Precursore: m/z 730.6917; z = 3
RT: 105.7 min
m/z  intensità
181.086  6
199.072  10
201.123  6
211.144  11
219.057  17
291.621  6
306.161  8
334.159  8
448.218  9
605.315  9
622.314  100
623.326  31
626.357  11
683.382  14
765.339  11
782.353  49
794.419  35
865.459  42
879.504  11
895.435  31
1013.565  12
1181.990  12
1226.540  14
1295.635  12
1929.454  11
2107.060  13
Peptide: IPIPC[Carbamidomethyl]VNAVDSELC[Carbamidomethyl]PTNYK
ID confidence: fairly confident
Modifications: carbamidomethylation on C5 and carbamidomethylation on C14 | Elemental formula: C95H152N24O31S2 | Monoisotopic mass: 2189.0497 Da | Explained intensity: 61% | Cleavages seen: 7 of 18 | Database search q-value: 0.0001 | Protein match: Histone-lysine N-methyltransferase EHMT1 (Ehmt1, Q5DW34) | Residues: 1019-1037 | Species: Mus musculus | Precursor neutral mass: 2189.053 Da
Marked peaks: b2 at 211.144; y7(2+) at 448.218; y5 at 622.314; y6 at 782.353; b7 at 794.419; b8 at 865.459; y7 at 895.435; y10 at 1226.540; b12 at 1295.635

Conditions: Material from Mus musculus was analysed. Conditions of this sample: strain: 4T1; tumor type: breast cancer; extract: membrane-enriched fraction. Proteins were subjected to digestion with trypsin. Precursors were fragmented using HCD; instrument: Q Exactive.